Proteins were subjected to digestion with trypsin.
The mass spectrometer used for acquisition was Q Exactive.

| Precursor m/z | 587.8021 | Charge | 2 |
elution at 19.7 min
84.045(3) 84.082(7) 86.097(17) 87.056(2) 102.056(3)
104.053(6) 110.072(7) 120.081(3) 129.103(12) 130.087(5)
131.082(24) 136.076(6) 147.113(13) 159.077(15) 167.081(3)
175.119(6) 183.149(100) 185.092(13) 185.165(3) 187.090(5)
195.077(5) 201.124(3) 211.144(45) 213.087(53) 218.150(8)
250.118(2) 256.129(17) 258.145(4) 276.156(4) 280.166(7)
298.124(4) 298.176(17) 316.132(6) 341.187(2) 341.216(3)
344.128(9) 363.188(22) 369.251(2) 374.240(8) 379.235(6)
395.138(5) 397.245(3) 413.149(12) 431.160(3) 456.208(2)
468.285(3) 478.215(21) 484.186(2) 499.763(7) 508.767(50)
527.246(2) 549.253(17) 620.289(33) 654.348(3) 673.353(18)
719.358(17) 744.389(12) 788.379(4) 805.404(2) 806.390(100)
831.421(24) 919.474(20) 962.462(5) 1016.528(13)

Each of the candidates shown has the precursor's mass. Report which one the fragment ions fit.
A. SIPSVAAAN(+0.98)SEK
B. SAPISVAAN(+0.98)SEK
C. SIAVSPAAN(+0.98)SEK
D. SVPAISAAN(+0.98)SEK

B

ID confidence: confident
Fragment matches:
147.113  y1
276.156  y2
363.188  y3
478.215  y4
549.253  y5
620.289  y6
719.358  y7
806.390  y8
919.474  y9
1016.528  y10
508.767  y10++
159.077  b2
256.129  b3
129.103  y1-H2O
130.087  y1-NH3
258.145  y2-H2O
788.379  y8-H2O
499.763  y10-H2O++
131.082  a2
183.149  internal PI-CO
201.124  internal IS
211.144  internal PI
280.166  internal PIS-H2O
298.176  internal PIS
397.245  internal PISV
468.285  internal PISVA
84.045  immonium E-H2O
84.082  immonium K-NH3
86.097  immonium L/I
102.056  immonium E